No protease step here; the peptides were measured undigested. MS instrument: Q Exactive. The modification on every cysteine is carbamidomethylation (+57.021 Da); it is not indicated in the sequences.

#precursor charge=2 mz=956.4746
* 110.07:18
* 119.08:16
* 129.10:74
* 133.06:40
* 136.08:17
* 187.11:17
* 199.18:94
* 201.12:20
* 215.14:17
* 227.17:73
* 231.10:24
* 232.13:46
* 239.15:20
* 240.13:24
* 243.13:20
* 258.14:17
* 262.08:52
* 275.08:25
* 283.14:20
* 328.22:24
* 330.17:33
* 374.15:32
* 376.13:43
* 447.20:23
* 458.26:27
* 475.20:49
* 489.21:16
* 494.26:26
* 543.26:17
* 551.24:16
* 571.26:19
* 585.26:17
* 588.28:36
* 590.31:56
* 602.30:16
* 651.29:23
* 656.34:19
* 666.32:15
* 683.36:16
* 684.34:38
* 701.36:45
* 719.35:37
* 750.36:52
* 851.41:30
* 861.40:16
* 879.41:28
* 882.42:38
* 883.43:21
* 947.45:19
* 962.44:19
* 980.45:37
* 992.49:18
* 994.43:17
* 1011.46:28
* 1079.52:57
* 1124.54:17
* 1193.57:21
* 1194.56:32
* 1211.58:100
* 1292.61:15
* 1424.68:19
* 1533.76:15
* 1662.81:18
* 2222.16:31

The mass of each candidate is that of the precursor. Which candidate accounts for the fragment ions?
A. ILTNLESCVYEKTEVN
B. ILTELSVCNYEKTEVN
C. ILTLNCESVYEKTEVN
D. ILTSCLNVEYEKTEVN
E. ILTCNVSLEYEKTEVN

E, sequence ILTCNVSLEYEKTEVN.

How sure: very strong
Fragment annotation: y1 (133.06), Y immonium (136.08), internal VS (187.11), a2 (199.18), internal SL (201.12), internal LT (215.14), b2 (227.17), internal TE (231.10), y2 (232.13), internal EK-H2O (240.13), internal LE (243.13), internal EK (258.14), internal TC (262.08), internal CN (275.08), b3 (328.22), internal SLE (330.17), internal CNV (374.15), internal TCN (376.13), internal KTEV (458.26), internal TCNV (475.20), internal LTCN (489.21), b5-NH3 (585.26), y5 (590.31), b5 (602.30), b6-H2O (683.36), b6-NH3 (684.34), b6 (701.36), y6 (719.35), y7 (882.42), y8-NH3 (994.43), y8 (1011.46), y9 (1124.54), b10 (1193.57), y10 (1211.58), y12 (1424.68), b13-H2O (1533.76), b14-H2O (1662.81)